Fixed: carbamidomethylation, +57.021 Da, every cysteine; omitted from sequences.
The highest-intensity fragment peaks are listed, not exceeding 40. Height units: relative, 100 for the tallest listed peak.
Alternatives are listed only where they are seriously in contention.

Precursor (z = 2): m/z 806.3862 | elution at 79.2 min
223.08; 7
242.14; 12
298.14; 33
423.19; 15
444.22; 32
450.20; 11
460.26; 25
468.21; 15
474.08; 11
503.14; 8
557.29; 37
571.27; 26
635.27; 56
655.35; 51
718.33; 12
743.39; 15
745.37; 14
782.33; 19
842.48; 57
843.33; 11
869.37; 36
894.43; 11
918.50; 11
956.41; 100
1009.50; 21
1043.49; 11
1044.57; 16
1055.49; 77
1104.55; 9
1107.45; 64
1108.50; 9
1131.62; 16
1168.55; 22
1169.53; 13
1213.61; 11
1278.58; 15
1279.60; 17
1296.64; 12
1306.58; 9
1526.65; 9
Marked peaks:
423.19 → y3 +M(ox)EK
635.27 → y5 +PD
782.33 → y6 +F
869.37 → y7 +S
956.41 → y8 +S
1055.49 → y9 +V
1168.55 → y10 +I
1296.64 → y11 +Q
557.29 → b5
743.39 → b7 +VS
571.27 → y5-CH4SO
718.33 → y6-CH4SO
1278.58 → y11-H2O
1279.60 → y11-NH3
298.14 → b3-H2O
Putative peptide: DSIQIVSSFPDM(ox)EK [very high, 99%]
Mods: oxidation on M12 | Calculated mass: 1610.7498 Da | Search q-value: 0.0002 | Precursor neutral mass: 1610.758 Da

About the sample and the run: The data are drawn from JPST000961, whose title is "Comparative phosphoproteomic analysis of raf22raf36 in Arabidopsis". Sampled organism(s): Arabidopsis thaliana. Peptides were produced with trypsin as the protease. The instrument in this experiment was TripleTOF 5600.